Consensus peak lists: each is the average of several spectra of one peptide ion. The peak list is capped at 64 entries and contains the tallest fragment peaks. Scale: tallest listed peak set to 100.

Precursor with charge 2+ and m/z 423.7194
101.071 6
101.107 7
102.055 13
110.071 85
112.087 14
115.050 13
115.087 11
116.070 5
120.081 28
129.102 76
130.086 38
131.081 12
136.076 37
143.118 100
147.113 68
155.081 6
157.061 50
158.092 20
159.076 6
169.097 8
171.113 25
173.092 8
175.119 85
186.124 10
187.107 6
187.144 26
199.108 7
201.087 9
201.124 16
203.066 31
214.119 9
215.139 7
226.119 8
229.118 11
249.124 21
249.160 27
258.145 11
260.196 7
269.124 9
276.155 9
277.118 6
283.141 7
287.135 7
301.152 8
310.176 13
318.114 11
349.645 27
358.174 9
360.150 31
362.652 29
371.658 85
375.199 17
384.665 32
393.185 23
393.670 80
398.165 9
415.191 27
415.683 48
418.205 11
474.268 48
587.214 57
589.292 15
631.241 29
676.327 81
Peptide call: AVSDVAER
Confidence in the match: 99%
Mods: none | Chemical formula: C34H59N11O14 | Theoretical neutral mass: 845.4243 Da | Matched intensity: 27% | Backbone bonds with an ion: 5 of 7 | Protein's organism: Escherichia coli | Order taken from the database: A1-V2, A6-E7
Labelled peaks:
102.055: immonium E
112.087: immonium R-NH3
143.118: a2
158.092: y1-NH3
171.113: b2
175.119: y1
258.145: b3
287.135: y2-NH3
358.174: y3-NH3
375.199: y3
474.268: y4
589.292: y5
676.327: y6

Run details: Sample: Escherichia coli. Fragmentation method: HCD.